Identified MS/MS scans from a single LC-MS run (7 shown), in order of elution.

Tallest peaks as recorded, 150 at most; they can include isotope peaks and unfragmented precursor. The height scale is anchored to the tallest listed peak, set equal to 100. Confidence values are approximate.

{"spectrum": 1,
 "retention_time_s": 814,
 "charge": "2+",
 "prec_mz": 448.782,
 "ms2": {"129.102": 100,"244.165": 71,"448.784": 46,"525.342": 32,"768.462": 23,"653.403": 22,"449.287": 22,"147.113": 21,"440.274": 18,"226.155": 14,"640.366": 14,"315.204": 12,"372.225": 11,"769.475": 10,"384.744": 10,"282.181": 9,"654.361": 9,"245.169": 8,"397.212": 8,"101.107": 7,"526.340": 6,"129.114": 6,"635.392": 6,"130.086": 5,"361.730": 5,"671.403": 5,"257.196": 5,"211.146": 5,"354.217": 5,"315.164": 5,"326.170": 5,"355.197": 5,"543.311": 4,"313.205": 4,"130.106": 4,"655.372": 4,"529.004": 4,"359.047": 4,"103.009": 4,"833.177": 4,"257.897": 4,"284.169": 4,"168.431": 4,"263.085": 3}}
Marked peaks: y1 147.113; y2 244.165; y3 315.204; y5 525.342; y6 640.366; y7 768.462; b2 257.196; b3 372.225; b6 653.403; y1-H2O 129.102; y1-NH3 130.086; y2-H2O 226.155; b3-H2O 354.217; b3-NH3 355.197; b6-H2O 635.392; a1 101.107; parent-NH3²⁺ 440.274; parent²⁺ 448.784; internal PLA 282.181; internal DPL 326.170; y1-H2O isotope 130.106; y2 isotope 245.169; parent²⁺ isotope 449.287
Possible sequences:
- KKDPLAPK 99%
Formula: C41H73N11O11
Calculated mass: 895.5491 Da
Residues the ladder does not order: P4-L5

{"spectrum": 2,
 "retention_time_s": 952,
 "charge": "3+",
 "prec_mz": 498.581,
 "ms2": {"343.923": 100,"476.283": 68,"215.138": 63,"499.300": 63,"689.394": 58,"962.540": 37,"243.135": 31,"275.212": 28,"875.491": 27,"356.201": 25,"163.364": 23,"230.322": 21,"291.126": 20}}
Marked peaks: y2 275.212; y4 476.283; y6 689.394; y8 875.491; y9 962.540; b2 243.135; a2 215.138
Possible sequences:
- LEEC[+57.0215]SSVNVSNKK 99%
Formula: C60H104N18O24S
Calculated mass: 1492.7192 Da
Residues the ladder does not order: L1-E2, E3-C4, S6-V7, N8-V9, S10-N11

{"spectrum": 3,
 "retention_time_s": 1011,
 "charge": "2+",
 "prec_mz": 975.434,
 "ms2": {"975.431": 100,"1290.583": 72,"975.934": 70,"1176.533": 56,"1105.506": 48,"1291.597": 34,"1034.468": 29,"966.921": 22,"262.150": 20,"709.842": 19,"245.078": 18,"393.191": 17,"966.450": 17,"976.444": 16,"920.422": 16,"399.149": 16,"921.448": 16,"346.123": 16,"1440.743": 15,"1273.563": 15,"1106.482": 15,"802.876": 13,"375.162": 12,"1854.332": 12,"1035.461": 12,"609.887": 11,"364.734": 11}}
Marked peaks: y2 262.150; y3 393.191; y8 920.422; y9 1034.468; y10 1105.506; y11 1176.533; y12 1290.583; y13²⁺ 709.842; y15²⁺ 802.876; b2 245.078; b3 346.123; y12-NH3 1273.563; b4-H2O 399.149; parent-NH3²⁺ 966.921; parent²⁺ 975.431; parent²⁺ isotope 975.934; parent²⁺ 2nd isotope 976.444; y12 isotope 1291.597
Possible sequences:
- DETADKNAANNGEQVMSR 99%
Formula: C75H124N26O33S
Calculated mass: 1948.8545 Da
Residues the ladder does not order: D1-E2, A4-D5, N11-V15, S17-R18

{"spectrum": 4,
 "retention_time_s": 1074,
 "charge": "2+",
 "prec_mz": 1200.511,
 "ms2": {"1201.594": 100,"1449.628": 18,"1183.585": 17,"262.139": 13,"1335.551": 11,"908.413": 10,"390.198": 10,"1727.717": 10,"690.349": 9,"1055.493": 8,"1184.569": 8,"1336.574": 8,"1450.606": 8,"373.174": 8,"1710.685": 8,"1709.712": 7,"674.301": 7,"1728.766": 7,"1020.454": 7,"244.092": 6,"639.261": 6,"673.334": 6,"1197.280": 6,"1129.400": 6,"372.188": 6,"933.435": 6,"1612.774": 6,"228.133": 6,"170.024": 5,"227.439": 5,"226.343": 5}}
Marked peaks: y2 262.139; y3 390.198; y6 690.349; y8 933.435; y9 1020.454; y12 1335.551; y13 1449.628; b6 674.301; b15 1710.685; y3-H2O 372.188; y3-NH3 373.174; y15-NH3 1709.712; internal NI 228.133; internal EN 244.092
Possible sequences:
- TSEENINYNSNNSNENSVQDK 90%
Formula: C94H146N30O44
Calculated mass: 2399.0109 Da
Residues the ladder does not order: T1-I6, N7-Y8, S10-N12, N14-E15, N16-V18, D20-K21

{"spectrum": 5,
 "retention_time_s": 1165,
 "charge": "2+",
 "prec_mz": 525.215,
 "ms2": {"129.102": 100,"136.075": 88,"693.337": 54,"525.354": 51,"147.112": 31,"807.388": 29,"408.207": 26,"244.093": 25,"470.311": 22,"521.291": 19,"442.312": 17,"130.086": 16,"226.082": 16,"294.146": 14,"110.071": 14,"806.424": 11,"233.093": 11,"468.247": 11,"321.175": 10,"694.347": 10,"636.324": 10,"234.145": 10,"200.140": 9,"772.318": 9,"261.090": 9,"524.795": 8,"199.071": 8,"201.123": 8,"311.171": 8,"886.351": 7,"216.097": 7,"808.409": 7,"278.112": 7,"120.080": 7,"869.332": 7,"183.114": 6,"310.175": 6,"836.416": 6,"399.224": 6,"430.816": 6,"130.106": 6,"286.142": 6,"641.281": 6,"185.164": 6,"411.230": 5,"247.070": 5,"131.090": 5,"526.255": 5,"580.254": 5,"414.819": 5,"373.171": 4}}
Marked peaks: y1 147.112; y2 310.175; y5 641.281; y6 772.318; y7 886.351; b2 278.112; y1-H2O 129.102; y1-NH3 130.086; y7-NH3 869.332; b2-NH3 261.090; immonium Y 136.075; y1-H2O isotope 130.106
Possible sequences:
- YNMDDTYK 99%
Formula: C45H64N10O17S
Calculated mass: 1048.4172 Da
Residues the ladder does not order: D4-T6
Likely also present: ENIGDISSSK, charge 2, m/z 525.26; its peaks: y2 234.145; b2 244.093; y3 321.175; y4 408.207; y5 521.291; y7 693.337; y8 806.424

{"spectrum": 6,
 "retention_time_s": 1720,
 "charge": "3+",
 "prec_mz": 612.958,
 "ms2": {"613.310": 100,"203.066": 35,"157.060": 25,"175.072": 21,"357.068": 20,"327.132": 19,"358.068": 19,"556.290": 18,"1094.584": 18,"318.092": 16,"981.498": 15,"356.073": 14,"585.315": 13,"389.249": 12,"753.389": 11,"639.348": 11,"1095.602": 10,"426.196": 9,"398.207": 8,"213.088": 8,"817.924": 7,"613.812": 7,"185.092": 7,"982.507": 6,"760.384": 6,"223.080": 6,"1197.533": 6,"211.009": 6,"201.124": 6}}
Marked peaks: y3 389.249; y5 639.348; y6 753.389; y8 981.498; y9 1094.584; y13²⁺ 760.384; b2 203.066; b3 318.092; a2 175.072; internal DP-CO 185.092; internal DP 213.088; internal PDN 327.132; internal PDNV 426.196; y8 isotope 982.507
Possible sequences:
- SDDPDNVLDLNSYNKK 90%
Formula: C77H121N21O31
Calculated mass: 1835.8537 Da
Residues the ladder does not order: S1-D2, P4-V7, D9-L10, S12-Y13, N14-K16

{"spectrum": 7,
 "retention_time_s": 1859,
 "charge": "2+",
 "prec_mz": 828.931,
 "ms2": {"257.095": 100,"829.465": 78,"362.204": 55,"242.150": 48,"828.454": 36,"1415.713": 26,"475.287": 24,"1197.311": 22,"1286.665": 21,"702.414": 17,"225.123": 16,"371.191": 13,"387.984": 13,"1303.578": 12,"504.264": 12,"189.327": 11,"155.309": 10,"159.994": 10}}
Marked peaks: y3 362.204; y4 475.287; y6 702.414; y11 1286.665; y12 1415.713; b2 242.150; b3 371.191; b2-NH3 225.123
Possible sequences:
- LQENNNLENIISQK 90%
Formula: C69H117N21O26
Calculated mass: 1655.8479 Da
Residues the ladder does not order: L1-Q2, N4-E8, N9-I10, S12-K14

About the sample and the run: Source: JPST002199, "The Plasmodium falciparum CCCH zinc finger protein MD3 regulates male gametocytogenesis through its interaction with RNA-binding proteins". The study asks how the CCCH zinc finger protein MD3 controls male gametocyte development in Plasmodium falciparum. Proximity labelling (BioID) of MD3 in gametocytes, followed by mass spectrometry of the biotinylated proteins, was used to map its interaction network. Experimental condition: organism: Plasmodium falciparum. The protease here was trypsin. Fragment ions were generated by HCD.